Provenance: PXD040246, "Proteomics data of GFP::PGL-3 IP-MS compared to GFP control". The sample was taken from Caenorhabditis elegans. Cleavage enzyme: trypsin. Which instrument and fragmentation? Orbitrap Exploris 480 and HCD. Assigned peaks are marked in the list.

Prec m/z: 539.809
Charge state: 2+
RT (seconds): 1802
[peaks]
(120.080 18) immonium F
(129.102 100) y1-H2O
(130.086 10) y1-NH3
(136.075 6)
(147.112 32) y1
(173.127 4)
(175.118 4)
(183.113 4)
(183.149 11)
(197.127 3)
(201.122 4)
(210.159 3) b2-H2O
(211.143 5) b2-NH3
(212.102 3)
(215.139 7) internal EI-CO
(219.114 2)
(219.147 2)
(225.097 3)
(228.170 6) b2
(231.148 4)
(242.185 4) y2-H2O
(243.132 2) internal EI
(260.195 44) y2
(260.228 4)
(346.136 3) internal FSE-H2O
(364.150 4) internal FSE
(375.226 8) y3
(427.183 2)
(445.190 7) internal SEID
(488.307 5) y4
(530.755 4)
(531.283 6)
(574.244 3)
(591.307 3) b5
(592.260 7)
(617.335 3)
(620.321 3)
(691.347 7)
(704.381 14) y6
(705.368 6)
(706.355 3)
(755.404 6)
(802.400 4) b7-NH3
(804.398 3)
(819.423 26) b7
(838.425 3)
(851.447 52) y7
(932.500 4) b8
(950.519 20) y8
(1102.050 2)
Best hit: KVFSEIDIK
Estimated confidence: 99%
Calculated mass: 1077.6070 Da
Cleavages seen: 7 of 8
Residues whose order the peaks leave open: S4-E5